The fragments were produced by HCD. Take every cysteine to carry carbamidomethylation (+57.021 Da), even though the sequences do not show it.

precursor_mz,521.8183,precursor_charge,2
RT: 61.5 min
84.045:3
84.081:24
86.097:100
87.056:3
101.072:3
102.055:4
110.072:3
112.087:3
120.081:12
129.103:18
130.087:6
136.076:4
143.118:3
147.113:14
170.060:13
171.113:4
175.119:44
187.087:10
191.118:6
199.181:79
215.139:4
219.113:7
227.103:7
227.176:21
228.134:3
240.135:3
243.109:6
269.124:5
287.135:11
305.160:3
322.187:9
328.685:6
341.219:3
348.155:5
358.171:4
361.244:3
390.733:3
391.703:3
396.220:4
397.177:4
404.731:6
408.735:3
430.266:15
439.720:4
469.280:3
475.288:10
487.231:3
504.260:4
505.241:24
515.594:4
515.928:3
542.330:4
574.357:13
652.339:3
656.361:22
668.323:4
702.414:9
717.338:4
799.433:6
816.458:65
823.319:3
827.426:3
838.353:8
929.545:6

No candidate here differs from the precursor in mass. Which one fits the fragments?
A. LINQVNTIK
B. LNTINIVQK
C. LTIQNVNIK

Choice A (LINQVNTIK). b and y ions with a match: 11 for A, 3 for B and 3 for C.

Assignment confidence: near certain, 99%
Explained peaks:
84.045	imm(Q-17)
84.081	imm(K-17)
86.097	imm(L/I)
87.056	imm(N)
101.072	imm(Q)
129.103	y1-18
130.087	y1-17
147.113	y1
199.181	a2
215.139	internal-TI
227.176	b2
228.134	internal-IN
243.109	internal-NQ
341.219	b3
361.244	y3
408.735	y7^2+
469.280	b4
475.288	y4
574.357	y5
702.414	y6
799.433	y7-17
816.458	y7
929.545	y8